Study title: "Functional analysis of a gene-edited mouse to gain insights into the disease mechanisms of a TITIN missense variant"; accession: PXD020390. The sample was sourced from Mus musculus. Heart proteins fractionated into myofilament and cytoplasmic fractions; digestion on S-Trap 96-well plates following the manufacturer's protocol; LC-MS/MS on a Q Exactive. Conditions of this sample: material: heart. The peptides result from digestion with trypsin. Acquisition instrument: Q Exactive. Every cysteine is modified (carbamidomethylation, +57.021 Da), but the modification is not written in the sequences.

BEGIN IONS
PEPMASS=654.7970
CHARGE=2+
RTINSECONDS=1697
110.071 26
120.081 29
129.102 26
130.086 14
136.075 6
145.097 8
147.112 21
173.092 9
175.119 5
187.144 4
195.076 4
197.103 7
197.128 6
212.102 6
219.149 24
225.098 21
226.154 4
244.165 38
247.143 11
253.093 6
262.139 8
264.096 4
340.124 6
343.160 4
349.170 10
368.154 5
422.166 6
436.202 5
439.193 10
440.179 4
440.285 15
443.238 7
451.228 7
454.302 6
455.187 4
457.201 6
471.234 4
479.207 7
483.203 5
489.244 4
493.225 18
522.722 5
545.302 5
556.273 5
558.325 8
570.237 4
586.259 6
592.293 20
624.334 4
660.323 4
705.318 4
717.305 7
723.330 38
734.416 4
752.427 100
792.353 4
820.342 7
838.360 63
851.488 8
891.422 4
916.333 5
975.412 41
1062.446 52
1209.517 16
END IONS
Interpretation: VFSHN[Deamidated]MVGSSDK
ID confidence: confident, 99%
Elemental formula: C55H85N15O20S
Theoretical neutral mass: 1307.5816 Da
Precursor error: -1.6 ppm
Identified fragments:
mz,ion
110.07,immonium H
120.08,immonium F
129.10,y1-H2O
130.09,y1-NH3
147.11,y1
197.10,int. SH-CO
219.15,a2
225.10,int. SH
247.14,b2
253.09,int. HN[Deamidated]
262.14,y2
340.12,int. SHN[Deamidated]
349.17,y3
436.20,y4
443.24,a4
471.23,b4
479.21,y9-H2O^2
483.20,int. HN[Deamidated]MV
493.23,y5
522.72,y10-H2O^2
586.26,b5
592.29,y6
705.32,y7-H2O
717.31,b6
723.33,y7
820.34,y8-H2O
838.36,y8
975.41,y9
1062.45,y10
1209.52,y11